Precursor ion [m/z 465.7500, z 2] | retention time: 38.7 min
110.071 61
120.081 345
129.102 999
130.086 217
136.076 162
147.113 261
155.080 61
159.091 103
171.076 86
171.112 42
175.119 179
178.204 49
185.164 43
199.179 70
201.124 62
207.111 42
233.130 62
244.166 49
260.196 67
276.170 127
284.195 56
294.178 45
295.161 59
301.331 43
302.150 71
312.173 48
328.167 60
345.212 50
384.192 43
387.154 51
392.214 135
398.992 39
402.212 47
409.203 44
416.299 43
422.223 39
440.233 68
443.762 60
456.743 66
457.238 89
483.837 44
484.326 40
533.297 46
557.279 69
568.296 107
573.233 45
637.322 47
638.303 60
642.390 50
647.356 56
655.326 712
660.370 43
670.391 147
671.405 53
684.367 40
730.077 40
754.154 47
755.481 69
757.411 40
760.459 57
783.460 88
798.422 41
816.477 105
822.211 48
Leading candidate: FKSQQHR
Match confidence: high
Also possible: none in contention
Elemental formula: C40H63N15O11; Share of listed intensity explained: 33%; Bonds covered: 5 of 6; Neutral mass: 929.485 Da
Labelled peaks:
110.071 Imm-H
120.081 Imm-F
175.119 y(1)
276.170 b(2)
328.167 y(5)++
392.214 y(6)++
422.223 y(3)-H2O
440.233 y(3)
456.743 precursor-H2O++
457.238 precursor-NH3++
568.296 y(4)
637.322 y(5)-H2O
638.303 y(5)-NH3
655.326 y(5)

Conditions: The sample: run type: standard. Ions fragmented via HCD. Source: synthetic peptides.